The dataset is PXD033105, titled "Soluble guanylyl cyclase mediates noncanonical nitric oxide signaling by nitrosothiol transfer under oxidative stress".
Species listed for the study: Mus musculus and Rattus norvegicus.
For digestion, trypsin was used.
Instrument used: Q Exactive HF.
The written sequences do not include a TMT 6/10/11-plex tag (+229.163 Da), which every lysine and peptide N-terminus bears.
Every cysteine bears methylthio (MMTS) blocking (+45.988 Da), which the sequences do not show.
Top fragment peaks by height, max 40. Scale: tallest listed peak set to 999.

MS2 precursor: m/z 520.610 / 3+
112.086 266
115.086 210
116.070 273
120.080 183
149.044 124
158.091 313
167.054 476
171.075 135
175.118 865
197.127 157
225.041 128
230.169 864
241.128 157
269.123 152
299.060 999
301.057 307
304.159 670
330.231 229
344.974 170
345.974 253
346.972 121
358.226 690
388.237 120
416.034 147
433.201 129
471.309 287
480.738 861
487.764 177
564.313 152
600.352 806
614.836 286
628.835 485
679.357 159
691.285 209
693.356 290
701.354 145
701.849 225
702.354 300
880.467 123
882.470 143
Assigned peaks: y1+ +R (175.12) | y2+ +E (304.16) | y3+ +E (433.20) | y8++ (480.74) | b2+ +IQ (471.31) | b3+ +E (600.35) | y1-NH3+ (158.09) | Imm-R-NH3 (112.09) | intact tag (230.17)
Proposed sequence: IQELQASQEER (0.70)